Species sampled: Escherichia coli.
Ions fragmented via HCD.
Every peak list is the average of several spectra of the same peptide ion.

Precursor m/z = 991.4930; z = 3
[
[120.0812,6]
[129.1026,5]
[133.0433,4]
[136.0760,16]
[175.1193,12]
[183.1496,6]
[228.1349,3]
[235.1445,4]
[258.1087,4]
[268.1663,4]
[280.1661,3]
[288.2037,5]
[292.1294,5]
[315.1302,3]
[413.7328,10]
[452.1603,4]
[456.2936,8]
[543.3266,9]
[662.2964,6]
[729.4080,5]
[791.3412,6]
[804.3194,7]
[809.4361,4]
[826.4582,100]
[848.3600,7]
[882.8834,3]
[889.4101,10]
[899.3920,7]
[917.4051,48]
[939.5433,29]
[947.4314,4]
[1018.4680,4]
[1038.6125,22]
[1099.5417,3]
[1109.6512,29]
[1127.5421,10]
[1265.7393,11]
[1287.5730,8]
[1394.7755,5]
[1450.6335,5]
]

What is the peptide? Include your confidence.
EEEREMLPLC[Carbamidomethyl]YQEGVAVIPWSPLAR
How sure: 0.99

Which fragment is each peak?
y(1) at 175.12 | y(4) at 456.29 | y(5) at 543.33 | y(6) at 729.41 | y(7) at 826.46 | y(7)++ at 413.73 | y(8) at 939.54 | y(9) at 1038.61 | y(10) at 1109.65 | y(12) at 1265.74 | y(13) at 1394.78 | b(6) at 804.32 | b(7) at 917.41 | b(9) at 1127.54 | b(10) at 1287.57 | b(11) at 1450.63 | b(14)++ at 882.88 | y(7)-NH3 at 809.44 | b(7)-H2O at 899.39 | a(7) at 889.41 | a(9) at 1099.54 | GVA internal at 228.13 | QE internal at 258.11 | YQ internal at 292.13 | QEG internal at 315.13 | C[Carbamidomethyl]YQ internal at 452.16 | PLC[Carbamidomethyl]YQ internal at 662.30 | PLC[Carbamidomethyl]YQE internal at 791.34 | Imm-C(cam) at 133.04 | Imm-Y at 136.08

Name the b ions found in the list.
b6, b7, b9, b10, b11 and b14.

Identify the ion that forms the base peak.
That's y(7) at m/z 826.4582, in other words the last 7 residues (PWSPLAR), charge 1+.

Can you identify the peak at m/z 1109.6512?
The peak at m/z 1109.6512 is the ion y(10), which here means the last 10 residues (AVIPWSPLAR), charge 1+.